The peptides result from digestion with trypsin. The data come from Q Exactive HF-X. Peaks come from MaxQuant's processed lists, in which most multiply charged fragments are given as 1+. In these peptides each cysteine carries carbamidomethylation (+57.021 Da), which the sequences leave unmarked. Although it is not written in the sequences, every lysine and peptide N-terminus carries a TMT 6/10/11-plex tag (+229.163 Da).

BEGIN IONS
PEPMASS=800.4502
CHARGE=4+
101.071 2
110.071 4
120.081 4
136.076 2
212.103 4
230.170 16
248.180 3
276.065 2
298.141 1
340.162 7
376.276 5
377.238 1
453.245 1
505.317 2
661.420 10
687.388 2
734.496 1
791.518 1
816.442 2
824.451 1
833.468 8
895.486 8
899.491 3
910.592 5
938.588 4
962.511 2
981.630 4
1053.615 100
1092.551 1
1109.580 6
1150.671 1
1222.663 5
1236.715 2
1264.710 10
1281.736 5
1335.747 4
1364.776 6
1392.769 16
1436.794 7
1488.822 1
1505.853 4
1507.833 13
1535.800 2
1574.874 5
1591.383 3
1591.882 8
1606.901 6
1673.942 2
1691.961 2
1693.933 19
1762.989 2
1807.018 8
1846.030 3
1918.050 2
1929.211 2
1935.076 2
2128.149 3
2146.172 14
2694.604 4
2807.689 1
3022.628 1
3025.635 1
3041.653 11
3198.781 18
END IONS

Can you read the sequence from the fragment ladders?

The precursor m/z of 800.4502 at charge 4+ translates to a neutral mass of 3197.772 Da.

y ions, from the C-terminus, starting at water plus a proton (19.018):
y1 376.276: +357.258 = K(+229.16)
y2 505.317: +129.041 = E
y3 661.420: +156.103 = R
y5 833.468: +172.048 = a gap that could be D + G
y6 962.511: +129.043 = E
y7 1109.580: +147.069 = F
y8 1222.663: +113.083 = L/I
y9 1335.747: +113.084 = L/I
y10 1436.794: +101.047 = T
y11 1507.833: +71.039 = A
y12 1606.901: +99.068 = V
y13 1693.933: +87.032 = S
y14 1807.018: +113.085 = L/I
y15 1935.076: +128.058 = Q
y17 2146.172: +211.096 = a gap that could be N + P
What is left from the last y ion to MH+: 1052.61 = a gap that this step does not resolve

Reading from the N-terminal end, the b series starts at a proton (1.007):
b1 377.238: +376.231 = F with the terminal +229.16
b2 734.496: +357.258 = K(+229.16)
b3 791.518: +57.022 = G
b4 938.588: +147.070 = F
b5 1053.615: +115.027 = D
b6 1150.671: +97.056 = P
b7 1264.710: +114.039 = N
b8 1392.769: +128.059 = Q
b9 1505.853: +113.084 = L/I
b11 1691.961: +186.108 = a gap that could be S + V
b12 1762.989: +71.028 = A

Together the steps give FKGFDPNQLSVATLLFE[gap 172.048]REK, with each open stretch written as its mass. I and L are not distinguished.

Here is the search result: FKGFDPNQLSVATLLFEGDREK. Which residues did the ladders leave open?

172.048 = GD (calculated 172.048)
Peptide mass: 3197.769 Da (calculated).

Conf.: 99%
Assignments:
m/z 1053.615: b5
m/z 1693.933: y13
m/z 3198.781: precursor
m/z 1392.769: b8
m/z 230.170: cleaved tag
m/z 2146.172: y17
m/z 1507.833: y11
m/z 1264.710: b7
m/z 661.420: y3
m/z 833.468: y5
m/z 1807.018: y14
m/z 340.162: internal PNQ
m/z 1436.794: y10
m/z 1364.776: a8
m/z 1606.901: y12
m/z 1109.580: y7
m/z 1222.663: y8
m/z 1574.874: b10-H2O
m/z 376.276: y1
m/z 910.592: a4
m/z 1505.853: b9
m/z 1335.747: y9
m/z 212.103: internal PN
m/z 120.081: immonium F
m/z 938.588: b4
m/z 2128.149: y17-H2O
m/z 1846.030: b13-H2O
m/z 1935.076: y15
m/z 962.511: y6
m/z 1762.989: b12
m/z 1918.050: y15-NH3
m/z 816.442: y5-NH3
m/z 101.071: immonium Q
m/z 1236.715: a7
m/z 1673.942: b11-H2O
m/z 505.317: y2
m/z 1691.961: b11
m/z 791.518: b3
m/z 453.245: internal PNQL
m/z 377.238: b1
m/z 1488.822: b9-NH3
m/z 734.496: b2
m/z 1092.551: y7-NH3
m/z 1150.671: b6